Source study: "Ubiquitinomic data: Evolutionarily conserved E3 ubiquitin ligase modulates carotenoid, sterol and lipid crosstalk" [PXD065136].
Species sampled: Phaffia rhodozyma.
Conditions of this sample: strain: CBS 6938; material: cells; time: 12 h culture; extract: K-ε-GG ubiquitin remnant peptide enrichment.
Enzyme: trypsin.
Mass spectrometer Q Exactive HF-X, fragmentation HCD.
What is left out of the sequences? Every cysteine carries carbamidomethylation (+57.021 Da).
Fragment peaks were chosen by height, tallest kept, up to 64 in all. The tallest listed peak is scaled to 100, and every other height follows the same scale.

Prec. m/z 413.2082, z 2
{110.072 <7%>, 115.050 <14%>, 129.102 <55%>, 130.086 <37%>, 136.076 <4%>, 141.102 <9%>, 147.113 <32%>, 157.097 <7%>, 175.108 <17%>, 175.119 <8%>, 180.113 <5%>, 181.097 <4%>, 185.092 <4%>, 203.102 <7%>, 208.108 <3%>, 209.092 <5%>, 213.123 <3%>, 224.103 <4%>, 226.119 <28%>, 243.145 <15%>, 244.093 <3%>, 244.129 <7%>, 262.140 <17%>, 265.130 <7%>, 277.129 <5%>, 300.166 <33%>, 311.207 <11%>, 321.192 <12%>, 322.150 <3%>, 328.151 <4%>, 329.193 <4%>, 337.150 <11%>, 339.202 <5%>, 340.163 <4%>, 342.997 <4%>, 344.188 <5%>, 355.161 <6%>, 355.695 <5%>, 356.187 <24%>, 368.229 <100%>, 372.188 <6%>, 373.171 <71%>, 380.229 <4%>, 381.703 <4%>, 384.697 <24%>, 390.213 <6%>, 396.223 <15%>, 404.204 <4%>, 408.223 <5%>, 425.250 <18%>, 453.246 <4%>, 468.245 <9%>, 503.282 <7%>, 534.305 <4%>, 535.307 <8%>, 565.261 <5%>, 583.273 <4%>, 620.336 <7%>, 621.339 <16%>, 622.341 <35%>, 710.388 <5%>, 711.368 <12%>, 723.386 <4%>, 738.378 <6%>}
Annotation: {"147.113": "y1 +K", "244.129": "b2 +KD", "372.188": "b3 +Q", "129.102": "y1-H2O", "130.086": "y1-NH3", "565.261": "y5-NH3", "226.119": "b2-H2O", "355.161": "b3-NH3", "344.188": "a3", "404.204": "precursor-H2O^2", "136.076": "imm(Y)"}
Peptide candidates:
1. KDQYSGK [0.80]
2. none of these [0.20]
Precursor neutral mass: 824.402 Da